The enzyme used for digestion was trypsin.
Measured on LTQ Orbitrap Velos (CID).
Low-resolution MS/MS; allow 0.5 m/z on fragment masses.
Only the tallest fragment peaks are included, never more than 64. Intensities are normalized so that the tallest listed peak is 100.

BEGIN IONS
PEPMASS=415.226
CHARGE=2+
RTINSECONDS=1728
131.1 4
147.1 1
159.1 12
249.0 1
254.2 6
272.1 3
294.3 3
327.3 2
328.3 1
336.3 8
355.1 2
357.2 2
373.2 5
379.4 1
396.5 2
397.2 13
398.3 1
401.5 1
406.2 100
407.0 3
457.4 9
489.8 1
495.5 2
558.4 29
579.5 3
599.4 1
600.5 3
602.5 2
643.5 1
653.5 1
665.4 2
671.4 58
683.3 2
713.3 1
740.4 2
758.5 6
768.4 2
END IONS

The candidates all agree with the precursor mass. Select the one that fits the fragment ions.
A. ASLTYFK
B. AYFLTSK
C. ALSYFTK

Result: A, ASLTYFK. Compare the matched b and y ions: 12 for A, 5 for B and 6 for C.

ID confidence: 99%
Explained peaks: 131.1 [a2], 159.1 [b2], 254.2 [b3-H2O], 272.1 [b3], 294.3 [y2], 327.3 [y5-H2O++], 336.3 [y5++], 355.1 [b4-H2O], 373.2 [b4], 406.2 [precursor-H2O++], 457.4 [y3], 558.4 [y4], 671.4 [y5], 683.3 [b6], 758.5 [y6]